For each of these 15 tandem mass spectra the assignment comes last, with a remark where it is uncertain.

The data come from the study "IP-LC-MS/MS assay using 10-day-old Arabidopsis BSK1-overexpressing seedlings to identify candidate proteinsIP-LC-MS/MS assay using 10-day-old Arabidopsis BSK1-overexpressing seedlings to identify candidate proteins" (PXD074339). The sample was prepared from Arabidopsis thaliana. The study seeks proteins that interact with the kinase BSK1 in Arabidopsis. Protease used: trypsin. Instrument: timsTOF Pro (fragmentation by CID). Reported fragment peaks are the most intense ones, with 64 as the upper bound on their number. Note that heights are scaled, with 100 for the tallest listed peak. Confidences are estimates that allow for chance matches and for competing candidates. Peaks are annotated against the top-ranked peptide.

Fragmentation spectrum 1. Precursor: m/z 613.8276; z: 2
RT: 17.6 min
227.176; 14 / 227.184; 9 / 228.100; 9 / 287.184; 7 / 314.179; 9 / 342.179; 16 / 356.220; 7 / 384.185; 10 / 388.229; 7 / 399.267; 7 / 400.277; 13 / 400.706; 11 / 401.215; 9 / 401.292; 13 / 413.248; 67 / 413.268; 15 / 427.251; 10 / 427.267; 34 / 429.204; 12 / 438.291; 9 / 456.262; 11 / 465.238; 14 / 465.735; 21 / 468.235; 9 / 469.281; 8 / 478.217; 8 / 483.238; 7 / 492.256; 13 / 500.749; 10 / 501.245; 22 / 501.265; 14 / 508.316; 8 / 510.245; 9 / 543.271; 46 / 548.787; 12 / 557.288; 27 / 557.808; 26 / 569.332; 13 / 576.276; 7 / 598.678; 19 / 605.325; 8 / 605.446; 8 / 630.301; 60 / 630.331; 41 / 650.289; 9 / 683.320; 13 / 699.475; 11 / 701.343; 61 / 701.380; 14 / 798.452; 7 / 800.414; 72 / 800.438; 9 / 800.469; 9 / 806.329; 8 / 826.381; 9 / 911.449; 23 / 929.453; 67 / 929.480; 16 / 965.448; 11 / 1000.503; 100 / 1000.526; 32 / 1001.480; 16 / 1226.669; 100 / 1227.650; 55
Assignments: 543.271 (y4+), 630.301 (y5+ +S), 701.343 (y6+ +A), 800.414 (y7+ +V), 400.706 (y7++), 929.453 (y8+ +E), 465.238 (y8++), 1000.503 (y9+ +A), 500.749 (y9++), 557.288 (y10++ +L), 227.176 (b2+ +LL), 427.251 (b4+ +AE), 683.320 (y6-H2O+), 911.449 (y8-H2O+), 548.787 (y10-NH3++), 508.316 (b5-H2O+), 399.267 (a4+), 605.325 (precursor-NH3++)
First choice: LLAEVASSH(cam)SR (70%) or none of these (30%)

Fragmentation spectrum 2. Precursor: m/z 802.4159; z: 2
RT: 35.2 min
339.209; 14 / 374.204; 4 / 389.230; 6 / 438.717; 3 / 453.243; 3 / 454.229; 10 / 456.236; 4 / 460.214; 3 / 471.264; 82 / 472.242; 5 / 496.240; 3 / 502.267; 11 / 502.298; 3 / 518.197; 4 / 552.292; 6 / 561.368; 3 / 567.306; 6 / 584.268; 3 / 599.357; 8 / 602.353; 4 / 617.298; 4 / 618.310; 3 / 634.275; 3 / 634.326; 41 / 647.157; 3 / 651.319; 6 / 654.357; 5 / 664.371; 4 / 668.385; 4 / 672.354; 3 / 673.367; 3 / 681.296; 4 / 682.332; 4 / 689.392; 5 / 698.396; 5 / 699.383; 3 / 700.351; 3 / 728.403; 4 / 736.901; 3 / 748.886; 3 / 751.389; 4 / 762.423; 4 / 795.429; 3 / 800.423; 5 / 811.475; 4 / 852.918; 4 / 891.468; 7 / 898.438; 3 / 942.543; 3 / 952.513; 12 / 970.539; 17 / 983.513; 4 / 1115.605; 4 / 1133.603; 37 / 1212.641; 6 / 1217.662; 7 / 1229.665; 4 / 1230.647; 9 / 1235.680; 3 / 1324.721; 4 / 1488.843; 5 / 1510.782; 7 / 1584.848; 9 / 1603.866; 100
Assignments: 374.204 (y3+ +LQN), 471.264 (y4+ +P), 634.326 (y5+ +Y), 672.354 (b6+), 800.423 (b7+ +Q), 970.539 (b9+ +GI), 1133.603 (b10+ +Y), 567.306 (b10++), 1230.647 (b11+ +P), 454.229 (y4-NH3+), 617.298 (y5-NH3+), 654.357 (b6-H2O+), 952.513 (b9-H2O+), 1115.605 (b10-H2O+), 1212.641 (b11-H2O+)
First choice: EIEKATQGIYPLQN (75%) or none of these (25%)

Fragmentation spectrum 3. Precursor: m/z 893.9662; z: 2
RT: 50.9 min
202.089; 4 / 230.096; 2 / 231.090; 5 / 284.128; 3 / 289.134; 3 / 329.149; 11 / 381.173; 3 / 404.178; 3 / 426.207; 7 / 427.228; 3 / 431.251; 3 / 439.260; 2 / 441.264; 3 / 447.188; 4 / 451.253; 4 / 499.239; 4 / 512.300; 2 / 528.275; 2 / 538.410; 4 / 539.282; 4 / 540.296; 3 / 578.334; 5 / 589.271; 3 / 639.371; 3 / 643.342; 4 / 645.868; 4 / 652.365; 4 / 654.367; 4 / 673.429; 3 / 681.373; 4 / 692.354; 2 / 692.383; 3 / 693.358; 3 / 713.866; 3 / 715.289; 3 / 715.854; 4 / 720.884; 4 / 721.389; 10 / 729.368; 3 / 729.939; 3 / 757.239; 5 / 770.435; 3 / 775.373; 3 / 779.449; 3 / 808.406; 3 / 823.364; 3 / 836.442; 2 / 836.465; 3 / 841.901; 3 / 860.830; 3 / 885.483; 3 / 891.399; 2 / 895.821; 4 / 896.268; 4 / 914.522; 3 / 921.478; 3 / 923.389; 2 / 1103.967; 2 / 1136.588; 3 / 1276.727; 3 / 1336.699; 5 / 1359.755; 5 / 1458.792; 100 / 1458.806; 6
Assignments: -
First choice: none found

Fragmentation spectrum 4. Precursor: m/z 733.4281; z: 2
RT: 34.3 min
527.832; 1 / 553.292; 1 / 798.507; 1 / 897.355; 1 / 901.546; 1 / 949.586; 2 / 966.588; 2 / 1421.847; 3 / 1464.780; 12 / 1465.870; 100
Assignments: 798.507 (y7+), 966.588 (y9+ +PA)
First choice: (cam)-LIESPAPGIISRR (30%) or LIE(cam)SPAPGIISRR (5%) or none of these (65%)
The fragments leave the site open.

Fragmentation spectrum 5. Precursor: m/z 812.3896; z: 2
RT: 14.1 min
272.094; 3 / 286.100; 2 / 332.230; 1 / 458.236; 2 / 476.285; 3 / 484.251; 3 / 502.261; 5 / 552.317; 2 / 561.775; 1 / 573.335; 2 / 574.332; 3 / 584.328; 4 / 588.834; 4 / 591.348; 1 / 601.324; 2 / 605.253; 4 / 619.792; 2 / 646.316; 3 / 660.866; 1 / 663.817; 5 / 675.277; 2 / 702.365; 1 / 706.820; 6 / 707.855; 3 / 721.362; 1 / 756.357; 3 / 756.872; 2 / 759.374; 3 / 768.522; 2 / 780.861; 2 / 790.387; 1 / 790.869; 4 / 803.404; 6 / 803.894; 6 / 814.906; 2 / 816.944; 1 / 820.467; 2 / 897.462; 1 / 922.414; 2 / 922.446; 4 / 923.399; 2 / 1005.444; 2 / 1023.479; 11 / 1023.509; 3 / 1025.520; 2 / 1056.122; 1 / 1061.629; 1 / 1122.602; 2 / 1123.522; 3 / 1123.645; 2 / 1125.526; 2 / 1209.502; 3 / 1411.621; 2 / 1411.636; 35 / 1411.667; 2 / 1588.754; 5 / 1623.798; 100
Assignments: 332.230 (y3+ +KGK), 476.285 (y5+ +GS), 922.414 (y9+), 1023.479 (y10+ +T), 561.775 (y11++ +V), 1411.621 (y14+ +SSD), 502.261 (b5+), 601.324 (b6+ +V), 702.365 (b7+ +T), 1005.444 (y10-H2O+)
First choice: LVSSDVTDSEN(deam)GSKGK (75%) or none of these (25%)

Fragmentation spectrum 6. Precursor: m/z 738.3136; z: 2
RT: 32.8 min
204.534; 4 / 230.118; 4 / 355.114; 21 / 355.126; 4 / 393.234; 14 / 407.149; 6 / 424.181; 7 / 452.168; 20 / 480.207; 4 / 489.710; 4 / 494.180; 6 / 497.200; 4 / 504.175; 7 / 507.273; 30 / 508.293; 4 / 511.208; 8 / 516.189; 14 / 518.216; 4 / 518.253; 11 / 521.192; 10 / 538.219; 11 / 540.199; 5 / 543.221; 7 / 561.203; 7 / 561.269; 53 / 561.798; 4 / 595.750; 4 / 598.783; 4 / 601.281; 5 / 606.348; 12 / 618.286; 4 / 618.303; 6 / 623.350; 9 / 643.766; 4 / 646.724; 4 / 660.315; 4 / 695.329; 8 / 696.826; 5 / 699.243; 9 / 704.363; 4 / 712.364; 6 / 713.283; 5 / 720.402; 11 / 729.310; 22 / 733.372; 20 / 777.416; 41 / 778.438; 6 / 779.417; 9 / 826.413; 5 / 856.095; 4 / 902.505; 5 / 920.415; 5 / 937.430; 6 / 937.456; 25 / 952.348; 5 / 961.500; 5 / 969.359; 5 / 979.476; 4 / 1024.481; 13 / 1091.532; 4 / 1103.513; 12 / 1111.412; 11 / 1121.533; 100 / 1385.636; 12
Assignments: 393.234 (y3+ +FAR), 507.273 (y4+ +N), 606.348 (y5+ +V), 720.402 (y6+ +N), 777.416 (y7+ +G), 937.430 (y8+ +C(cam)), 1024.481 (y9+ +S), 1121.533 (y10+ +P), 561.269 (y10++), 355.114 (b3+ +C(cam)PN(-nh3)), 452.168 (b4+ +P), 699.243 (b6+ +SC(cam)), 969.359 (b9+ +GNV), 920.415 (y8-NH3+), 1103.513 (y10-H2O+), 521.192 (b5-H2O+), 952.348 (b9-NH3+), 729.310 (precursor-H2O++)
First choice: C(cam)PN(-nh3)PSC(cam)GNVNFAR (35%) or none of these (65%)

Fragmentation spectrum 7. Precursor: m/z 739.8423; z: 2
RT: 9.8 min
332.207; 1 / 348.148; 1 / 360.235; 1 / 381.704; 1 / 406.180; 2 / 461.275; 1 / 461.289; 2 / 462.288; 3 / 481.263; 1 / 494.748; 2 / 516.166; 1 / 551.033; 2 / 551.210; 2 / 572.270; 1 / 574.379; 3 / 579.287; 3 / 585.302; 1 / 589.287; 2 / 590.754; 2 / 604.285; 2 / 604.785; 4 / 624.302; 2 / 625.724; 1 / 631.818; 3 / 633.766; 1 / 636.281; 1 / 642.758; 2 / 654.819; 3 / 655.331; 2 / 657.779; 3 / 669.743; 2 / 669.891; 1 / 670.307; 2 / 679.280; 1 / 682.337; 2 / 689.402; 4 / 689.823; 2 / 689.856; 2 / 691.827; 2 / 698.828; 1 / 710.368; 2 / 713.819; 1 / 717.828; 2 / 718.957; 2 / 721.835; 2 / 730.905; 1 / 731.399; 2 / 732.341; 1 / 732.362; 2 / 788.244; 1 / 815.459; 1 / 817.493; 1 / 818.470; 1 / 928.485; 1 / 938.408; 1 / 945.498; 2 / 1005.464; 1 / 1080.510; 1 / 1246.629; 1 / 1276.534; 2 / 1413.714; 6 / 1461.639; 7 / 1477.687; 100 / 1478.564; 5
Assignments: 360.235 (y3+ +RGK), 461.289 (y4+ +T), 574.379 (y5+ +I), 689.402 (y6+ +D), 945.498 (y8+ +QQ), 631.818 (y11++ +SDD), 682.337 (y12++ +T), 928.485 (y8-NH3+), 579.287 (y10-H2O++), 516.166 (b5-H2O+), 657.779 (b12-H2O++)
First choice: DTSDDQQDITRGK (70%) or none of these (30%)

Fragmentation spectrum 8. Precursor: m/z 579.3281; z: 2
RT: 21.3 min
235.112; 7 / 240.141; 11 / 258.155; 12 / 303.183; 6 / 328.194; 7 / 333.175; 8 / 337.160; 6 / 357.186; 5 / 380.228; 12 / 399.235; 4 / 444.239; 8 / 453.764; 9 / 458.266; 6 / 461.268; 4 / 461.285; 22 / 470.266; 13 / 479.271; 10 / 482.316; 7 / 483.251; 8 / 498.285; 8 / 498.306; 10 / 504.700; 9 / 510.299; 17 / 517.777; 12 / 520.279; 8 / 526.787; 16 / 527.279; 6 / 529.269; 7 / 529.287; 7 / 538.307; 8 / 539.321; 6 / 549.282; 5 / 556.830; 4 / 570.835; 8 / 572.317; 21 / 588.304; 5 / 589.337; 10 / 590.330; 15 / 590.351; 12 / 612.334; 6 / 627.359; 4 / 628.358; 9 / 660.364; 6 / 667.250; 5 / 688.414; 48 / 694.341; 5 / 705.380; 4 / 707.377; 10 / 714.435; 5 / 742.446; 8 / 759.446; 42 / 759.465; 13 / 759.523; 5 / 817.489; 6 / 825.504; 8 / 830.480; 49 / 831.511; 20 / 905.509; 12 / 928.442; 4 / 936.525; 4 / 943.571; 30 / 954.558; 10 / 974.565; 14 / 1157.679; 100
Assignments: 333.175 (y2+ +E(cam)K), 461.268 (y3+ +K), 589.337 (y4+ +Q), 688.414 (y5+ +V), 759.446 (y6+ +A), 380.228 (y6++), 830.480 (y7+ +A), 943.571 (y8+ +I), 328.194 (b3+ +DVI), 399.235 (b4+ +A), 470.266 (b5+ +A), 825.504 (b8+ +VQK), 572.317 (y4-NH3+)
First choice: DVIAAVQKE(cam)K (35%) or DVIAAVQK(cam)EK (20%) or DVIAAVQKEK(cam) (15%) or none of these (30%)
The fragments leave the site open.

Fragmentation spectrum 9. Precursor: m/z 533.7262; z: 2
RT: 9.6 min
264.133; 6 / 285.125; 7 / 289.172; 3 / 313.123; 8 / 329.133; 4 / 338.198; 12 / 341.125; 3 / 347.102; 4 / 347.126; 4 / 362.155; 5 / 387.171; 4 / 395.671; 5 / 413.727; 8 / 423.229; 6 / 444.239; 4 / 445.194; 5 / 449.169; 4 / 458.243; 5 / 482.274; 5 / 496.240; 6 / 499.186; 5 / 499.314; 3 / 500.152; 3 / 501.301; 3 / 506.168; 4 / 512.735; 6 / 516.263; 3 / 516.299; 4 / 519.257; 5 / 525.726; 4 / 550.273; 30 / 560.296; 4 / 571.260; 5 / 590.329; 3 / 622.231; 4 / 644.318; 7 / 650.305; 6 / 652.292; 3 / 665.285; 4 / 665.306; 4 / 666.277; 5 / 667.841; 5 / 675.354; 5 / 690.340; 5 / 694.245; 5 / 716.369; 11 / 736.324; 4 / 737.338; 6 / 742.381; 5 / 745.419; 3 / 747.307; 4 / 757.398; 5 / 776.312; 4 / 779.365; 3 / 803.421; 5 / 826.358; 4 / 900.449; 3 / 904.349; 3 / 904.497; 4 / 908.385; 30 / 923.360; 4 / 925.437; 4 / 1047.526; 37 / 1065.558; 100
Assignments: 550.273 (y4+), 665.285 (y5+ +D), 736.324 (y6+ +A), 908.385 (y8+ +GD), 499.186 (b6-H2O+)
First choice: SAGDADPDYR (55%) or none of these (45%)

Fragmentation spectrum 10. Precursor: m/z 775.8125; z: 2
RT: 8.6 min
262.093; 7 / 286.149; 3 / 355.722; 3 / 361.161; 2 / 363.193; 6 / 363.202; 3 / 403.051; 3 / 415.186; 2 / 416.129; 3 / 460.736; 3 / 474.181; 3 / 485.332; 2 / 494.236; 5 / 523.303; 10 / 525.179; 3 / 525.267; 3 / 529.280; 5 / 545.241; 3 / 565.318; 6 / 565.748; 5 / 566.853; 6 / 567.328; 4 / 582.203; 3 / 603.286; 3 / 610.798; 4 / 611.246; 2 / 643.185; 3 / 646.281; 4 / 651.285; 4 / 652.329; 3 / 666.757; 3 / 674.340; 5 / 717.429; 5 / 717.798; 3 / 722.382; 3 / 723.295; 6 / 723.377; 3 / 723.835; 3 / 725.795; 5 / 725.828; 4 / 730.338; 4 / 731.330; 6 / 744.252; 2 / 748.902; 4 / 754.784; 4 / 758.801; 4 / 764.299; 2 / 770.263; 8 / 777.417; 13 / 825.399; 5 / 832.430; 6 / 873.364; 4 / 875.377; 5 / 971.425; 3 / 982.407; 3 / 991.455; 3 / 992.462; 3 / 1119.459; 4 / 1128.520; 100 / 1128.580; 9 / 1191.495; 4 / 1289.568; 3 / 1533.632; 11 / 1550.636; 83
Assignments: 363.193 (y3+ +EKS), 651.285 (y6+ +AGC(cam)), 875.377 (y8+ +SH), 1119.459 (y10+ +DE), 1289.568 (y12+ +VA), 262.093 (b2+ +TC(cam)), 361.161 (b3+ +V), 723.295 (b13++), 1550.636 (precursor+)
First choice: TC(cam)VADESHAGC(cam)EKS (80%) or none of these (20%)

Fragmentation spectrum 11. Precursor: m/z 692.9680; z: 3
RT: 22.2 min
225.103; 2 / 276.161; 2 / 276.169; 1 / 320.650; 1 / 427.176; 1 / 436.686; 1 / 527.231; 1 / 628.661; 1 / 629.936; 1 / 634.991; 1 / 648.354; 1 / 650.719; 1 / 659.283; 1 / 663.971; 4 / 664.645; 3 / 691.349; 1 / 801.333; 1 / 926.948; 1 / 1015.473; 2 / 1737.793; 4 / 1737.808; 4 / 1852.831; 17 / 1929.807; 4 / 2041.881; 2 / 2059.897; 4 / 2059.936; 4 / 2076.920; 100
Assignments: 276.161 (y2+ +EK), 1015.473 (y9+), 1737.793 (y15+), 1852.831 (y16+ +N(deam)), 663.971 (y17+++ +H), 225.103 (b2+ +SH), 801.333 (b14++), 2076.920 (precursor+)
First choice: SHN(deam)SFTC(cam)QVTHEGDTVEK (75%) or SHNSFTC(cam)Q(deam)VTHEGDTVEK (5%) or none of these (20%)
The fragments leave the site open.

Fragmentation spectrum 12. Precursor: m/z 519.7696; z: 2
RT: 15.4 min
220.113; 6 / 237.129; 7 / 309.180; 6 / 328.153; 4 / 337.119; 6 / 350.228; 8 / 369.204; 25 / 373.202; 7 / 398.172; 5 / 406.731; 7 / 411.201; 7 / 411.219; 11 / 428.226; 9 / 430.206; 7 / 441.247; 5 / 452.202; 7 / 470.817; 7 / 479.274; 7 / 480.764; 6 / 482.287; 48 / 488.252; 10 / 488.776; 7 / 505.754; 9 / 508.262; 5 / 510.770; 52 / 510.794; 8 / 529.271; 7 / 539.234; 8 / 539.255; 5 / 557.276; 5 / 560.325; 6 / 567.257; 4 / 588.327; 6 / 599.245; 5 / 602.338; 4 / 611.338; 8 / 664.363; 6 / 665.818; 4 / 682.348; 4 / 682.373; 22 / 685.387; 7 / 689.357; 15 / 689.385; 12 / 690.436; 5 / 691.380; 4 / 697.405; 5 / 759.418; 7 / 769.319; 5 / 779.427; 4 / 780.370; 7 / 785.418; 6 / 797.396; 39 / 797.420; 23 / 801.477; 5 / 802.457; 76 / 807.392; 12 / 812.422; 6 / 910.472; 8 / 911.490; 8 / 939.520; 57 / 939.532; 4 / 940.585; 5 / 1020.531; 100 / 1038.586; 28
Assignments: 369.204 (y2+ +H(cam)R), 482.287 (y3+ +I), 611.338 (y4+ +E), 682.373 (y5+ +A), 797.396 (y6+ +D), 910.472 (y7+ +L), 428.226 (b4+), 664.363 (y5-H2O+), 780.370 (y6-NH3+), 539.255 (b5-H2O+), 510.770 (precursor-H2O++)
First choice: QLDAEIH(cam)R (75%) or none of these (25%)

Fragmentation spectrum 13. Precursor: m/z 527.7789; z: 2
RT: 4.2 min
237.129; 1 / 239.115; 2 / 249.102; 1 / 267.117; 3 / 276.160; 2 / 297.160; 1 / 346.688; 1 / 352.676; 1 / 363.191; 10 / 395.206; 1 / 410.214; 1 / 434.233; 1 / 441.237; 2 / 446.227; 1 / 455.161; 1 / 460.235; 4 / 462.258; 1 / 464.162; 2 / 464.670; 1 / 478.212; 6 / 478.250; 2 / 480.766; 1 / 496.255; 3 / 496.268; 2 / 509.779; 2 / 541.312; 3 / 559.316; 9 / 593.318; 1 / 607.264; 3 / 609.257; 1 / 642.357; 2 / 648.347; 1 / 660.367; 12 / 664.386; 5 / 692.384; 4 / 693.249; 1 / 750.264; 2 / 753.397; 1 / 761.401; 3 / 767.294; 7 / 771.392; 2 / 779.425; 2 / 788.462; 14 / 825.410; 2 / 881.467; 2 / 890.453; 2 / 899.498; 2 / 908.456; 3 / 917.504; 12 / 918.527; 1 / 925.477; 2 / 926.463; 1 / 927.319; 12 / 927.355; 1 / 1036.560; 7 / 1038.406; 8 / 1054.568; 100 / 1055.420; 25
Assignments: 276.160 (y2+ +EK), 363.191 (y3+ +S), 462.258 (y4+ +V), 559.316 (y5+ +P), 660.367 (y6+ +T), 788.462 (y7+ +K), 917.504 (y8+ +E), 395.206 (b3+ +HEK), 496.255 (b4+ +T), 593.318 (b5+ +P), 297.160 (b5++), 692.384 (b6+ +V), 346.688 (b6++), 779.425 (b7+ +S), 908.456 (b8+ +E), 541.312 (y5-H2O+), 642.357 (y6-H2O+), 899.498 (y8-H2O+), 249.102 (b2-H2O+), 478.250 (b4-H2O+), 761.401 (b7-H2O+), 890.453 (b8-H2O+), 446.227 (b8-NH3++), 239.115 (a2+), 664.386 (a6+), 1054.568 (precursor+)
First choice: HEKTPVSEK (99%)
Formula: C45H75N13O16
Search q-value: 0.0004
Taxon: Bos taurus
Stretches of unproven order: none

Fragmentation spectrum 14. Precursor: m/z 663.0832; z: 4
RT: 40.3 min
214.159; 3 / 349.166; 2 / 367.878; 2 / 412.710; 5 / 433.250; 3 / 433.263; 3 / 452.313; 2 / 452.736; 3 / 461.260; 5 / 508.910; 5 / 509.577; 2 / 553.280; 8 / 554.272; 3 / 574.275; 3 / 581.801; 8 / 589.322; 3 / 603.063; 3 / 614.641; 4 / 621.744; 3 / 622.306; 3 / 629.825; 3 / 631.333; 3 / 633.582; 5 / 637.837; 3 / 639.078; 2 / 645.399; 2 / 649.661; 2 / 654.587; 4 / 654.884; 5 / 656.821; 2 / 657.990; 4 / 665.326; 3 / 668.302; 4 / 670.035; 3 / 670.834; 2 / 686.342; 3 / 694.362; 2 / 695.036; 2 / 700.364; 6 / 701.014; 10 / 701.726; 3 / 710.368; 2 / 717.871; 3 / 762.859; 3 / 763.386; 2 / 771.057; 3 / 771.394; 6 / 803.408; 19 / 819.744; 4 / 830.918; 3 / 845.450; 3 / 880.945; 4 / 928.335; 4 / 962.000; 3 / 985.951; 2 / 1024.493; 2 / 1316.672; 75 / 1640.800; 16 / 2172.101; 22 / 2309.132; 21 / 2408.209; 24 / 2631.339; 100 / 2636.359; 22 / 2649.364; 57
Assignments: 553.280 (y5+), 668.302 (y6+ +N(deam)), 412.710 (y7++ +R), 665.326 (y11++), 1640.800 (y14+ +VPD), 701.014 (y18+++), 2309.132 (y20+ +HA), 2408.209 (y21+ +V), 803.408 (y21+++), 656.821 (y11-NH3++), 762.859 (y13-NH3++), 461.260 (b4-NH3+), 214.159 (a2+), 2649.364 (precursor+)
First choice: QIVHALFAEVPDRYGERN(deam)GGYTR (70%) or none of these (30%)

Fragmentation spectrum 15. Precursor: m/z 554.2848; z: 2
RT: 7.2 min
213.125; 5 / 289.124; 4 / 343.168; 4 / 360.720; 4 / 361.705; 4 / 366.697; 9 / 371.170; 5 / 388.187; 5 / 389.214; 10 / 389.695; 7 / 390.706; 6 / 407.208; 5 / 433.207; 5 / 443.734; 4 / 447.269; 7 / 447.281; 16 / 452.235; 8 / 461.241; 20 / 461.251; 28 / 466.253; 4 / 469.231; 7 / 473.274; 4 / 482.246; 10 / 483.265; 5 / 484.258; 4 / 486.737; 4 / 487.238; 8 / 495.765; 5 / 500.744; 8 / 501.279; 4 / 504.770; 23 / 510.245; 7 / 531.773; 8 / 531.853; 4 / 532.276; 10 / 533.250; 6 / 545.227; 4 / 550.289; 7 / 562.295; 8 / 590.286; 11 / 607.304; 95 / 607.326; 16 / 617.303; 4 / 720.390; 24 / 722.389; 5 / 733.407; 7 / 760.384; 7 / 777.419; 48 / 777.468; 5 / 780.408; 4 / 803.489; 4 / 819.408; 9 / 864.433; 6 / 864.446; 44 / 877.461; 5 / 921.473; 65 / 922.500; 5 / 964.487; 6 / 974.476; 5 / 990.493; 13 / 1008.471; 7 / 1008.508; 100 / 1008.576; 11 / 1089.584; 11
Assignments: 447.269 (y3+ +SK(cam)R), 607.304 (y4+ +C(cam)), 720.390 (y5+ +I), 777.419 (y6+ +G), 389.214 (y6++), 864.433 (y7+ +S), 921.473 (y8+ +G), 461.241 (y8++), 1008.471 (y9+ +S), 388.187 (b5+), 501.279 (b6+ +I), 590.286 (y4-NH3+), 760.384 (y6-NH3+), 452.235 (y8-H2O++), 990.493 (y9-H2O+), 483.265 (b6-H2O+), 473.274 (a6+)
First choice: VSGSGIC(cam)SK(cam)R (70%) or none of these (30%)